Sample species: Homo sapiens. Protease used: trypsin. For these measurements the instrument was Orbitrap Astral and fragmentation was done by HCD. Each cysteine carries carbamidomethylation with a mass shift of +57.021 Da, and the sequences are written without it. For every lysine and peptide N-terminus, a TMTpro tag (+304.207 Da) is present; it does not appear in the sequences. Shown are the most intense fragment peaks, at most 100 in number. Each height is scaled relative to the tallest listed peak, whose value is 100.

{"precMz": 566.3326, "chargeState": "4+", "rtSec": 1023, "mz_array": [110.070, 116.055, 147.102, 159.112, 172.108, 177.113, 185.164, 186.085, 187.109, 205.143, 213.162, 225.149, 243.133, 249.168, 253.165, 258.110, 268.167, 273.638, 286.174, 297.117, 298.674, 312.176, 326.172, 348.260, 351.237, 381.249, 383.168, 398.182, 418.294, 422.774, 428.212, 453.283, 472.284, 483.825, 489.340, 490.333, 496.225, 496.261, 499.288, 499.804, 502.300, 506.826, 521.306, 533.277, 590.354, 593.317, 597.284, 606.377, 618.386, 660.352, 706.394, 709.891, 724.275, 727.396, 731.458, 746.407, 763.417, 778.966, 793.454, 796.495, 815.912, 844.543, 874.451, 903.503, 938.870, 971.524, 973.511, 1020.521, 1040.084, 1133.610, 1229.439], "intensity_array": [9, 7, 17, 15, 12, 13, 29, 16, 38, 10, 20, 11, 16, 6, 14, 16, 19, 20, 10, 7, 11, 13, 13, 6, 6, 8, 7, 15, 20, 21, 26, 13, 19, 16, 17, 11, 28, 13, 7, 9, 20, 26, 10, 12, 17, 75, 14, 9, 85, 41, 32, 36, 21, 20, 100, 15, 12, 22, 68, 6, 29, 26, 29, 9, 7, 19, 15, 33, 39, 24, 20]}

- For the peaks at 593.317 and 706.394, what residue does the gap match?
  The step is 113.077; leucine or isoleucine (L/I) has residue mass 113.084 and matches it.

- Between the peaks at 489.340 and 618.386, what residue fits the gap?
  The gap equals 129.046 and corresponds to glutamate (E), which has a residue mass of 129.043.

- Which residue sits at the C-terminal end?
  Arginine (R).

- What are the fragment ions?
  - 312.176: y_2
- 496.261: y_4
- 593.317: y_5
- 706.394: y_6
- 763.417: y_7
- 1020.521: y_9
- 1133.610: y_10
- 660.352: y_12^2
- 709.891: y_13^2
- 418.294: b_1
- 489.340: b_2
- 618.386: b_3
- 731.458: b_4
- 844.543: b_5
- 746.407: y_7-NH3
- 874.451: y_8-NH3
- 286.174: int(VSV)
- 428.212: int(LEQG)
- 110.070: imm H

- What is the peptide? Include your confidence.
  LAELLVSVLEQGLPPSHR
Confidence: high, 99%

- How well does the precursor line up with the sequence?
  The calculated m/z is 566.3340, so the error is -2.4 ppm.

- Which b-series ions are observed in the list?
  b1, b2, b3, b4 and b5.

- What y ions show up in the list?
  y2, y4, y5, y6, y7, y9, y10, y12 and y13.

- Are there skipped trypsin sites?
  No missed sites.